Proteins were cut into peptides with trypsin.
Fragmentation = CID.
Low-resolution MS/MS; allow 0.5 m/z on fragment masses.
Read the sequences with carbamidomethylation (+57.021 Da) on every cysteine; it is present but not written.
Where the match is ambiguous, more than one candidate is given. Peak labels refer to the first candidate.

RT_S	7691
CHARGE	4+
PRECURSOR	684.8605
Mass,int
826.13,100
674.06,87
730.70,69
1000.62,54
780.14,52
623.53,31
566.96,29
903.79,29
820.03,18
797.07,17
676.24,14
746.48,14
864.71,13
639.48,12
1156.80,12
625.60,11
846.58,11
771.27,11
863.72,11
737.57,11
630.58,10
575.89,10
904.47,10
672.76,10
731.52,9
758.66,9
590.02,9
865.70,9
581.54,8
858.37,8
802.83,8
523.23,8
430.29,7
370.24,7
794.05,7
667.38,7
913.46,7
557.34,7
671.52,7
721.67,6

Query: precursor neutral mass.
Take the m/z, subtract 1.00728, multiply what remains by 4, and you get 2735.413 Da.

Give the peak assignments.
{"y7++": 430.29, "y9++": 523.23, "y10++": 566.96, "y11++": 623.53, "y12++": 674.06, "y13++": 730.70, "y14++": 780.14, "y21+++": 758.66, "y22+++": 797.07, "y23+++": 826.13, "b11++": 590.02, "b12++": 639.48, "b15++": 802.83, "b16++": 846.58, "b12-H2O++": 630.58, "b14-H2O++": 737.57, "b15-H2O++": 794.05, "y6+ or b14++": 746.48}

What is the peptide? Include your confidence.
FNSDASKEEGIVLTISADLPFAQKR, 99%